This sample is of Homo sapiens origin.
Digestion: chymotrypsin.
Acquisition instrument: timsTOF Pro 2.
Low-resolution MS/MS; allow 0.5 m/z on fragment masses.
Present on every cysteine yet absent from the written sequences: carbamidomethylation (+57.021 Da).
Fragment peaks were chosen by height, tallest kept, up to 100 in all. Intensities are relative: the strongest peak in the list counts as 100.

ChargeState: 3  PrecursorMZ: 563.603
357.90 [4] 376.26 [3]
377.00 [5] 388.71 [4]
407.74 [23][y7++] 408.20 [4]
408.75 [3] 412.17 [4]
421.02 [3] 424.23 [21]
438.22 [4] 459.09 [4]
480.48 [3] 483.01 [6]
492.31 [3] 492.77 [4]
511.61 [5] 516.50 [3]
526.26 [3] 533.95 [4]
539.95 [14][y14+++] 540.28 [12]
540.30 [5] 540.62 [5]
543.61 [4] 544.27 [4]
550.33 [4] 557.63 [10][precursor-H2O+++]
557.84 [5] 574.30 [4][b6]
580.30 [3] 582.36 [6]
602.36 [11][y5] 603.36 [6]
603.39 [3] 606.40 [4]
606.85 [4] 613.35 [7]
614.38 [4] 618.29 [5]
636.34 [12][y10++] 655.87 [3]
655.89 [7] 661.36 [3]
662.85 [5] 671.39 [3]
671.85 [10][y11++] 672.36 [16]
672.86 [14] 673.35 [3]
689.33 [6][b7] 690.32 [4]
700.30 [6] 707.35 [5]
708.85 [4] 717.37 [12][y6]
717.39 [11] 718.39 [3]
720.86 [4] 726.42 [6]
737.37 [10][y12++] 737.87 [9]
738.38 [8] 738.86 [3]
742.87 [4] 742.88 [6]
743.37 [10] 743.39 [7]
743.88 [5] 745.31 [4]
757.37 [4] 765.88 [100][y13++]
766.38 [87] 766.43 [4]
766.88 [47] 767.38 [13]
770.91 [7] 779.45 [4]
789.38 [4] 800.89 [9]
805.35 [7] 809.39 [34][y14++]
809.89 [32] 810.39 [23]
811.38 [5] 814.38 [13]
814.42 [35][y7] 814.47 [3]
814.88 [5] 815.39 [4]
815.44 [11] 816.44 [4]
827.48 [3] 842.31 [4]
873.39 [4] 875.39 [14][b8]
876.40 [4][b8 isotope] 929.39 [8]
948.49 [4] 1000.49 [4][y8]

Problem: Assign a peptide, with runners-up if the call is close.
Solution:
1) ASGMARDWPDARGIW - very high

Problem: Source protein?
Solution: Creatine kinase B-type (CKB, P12277), residues 204 to 218 (other genes whose proteins hold it: 1).

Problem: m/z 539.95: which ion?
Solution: That peak, m/z 539.95, is y14+++: the last 14 residues (SGMARDWPDARGIW), charge 3+.